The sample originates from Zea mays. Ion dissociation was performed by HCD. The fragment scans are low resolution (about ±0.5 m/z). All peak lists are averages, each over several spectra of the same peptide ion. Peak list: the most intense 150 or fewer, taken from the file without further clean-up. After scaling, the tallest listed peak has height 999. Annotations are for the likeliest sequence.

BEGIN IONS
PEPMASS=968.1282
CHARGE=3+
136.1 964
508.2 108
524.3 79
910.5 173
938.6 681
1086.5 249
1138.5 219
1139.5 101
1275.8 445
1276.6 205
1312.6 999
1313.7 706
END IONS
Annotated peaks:
ion	m/z
y12	1312.6
imm(Y)	136.1
y12 isotope	1313.7
y17 2+	938.6
y24 2+	1275.8
y10	1086.5
y16 2+	910.5
b5-H2O	508.2
Top candidate: STYSSQGESVGYTN[Deamidated]KPEGLNIDAQTVR (prob. 0.35) or STYSSQ[Deamidated]GESVGYTNKPEGLNIDAQTVR (prob. 0.20) or anything else (prob. 0.45)
Same sequence; the site is what is uncertain.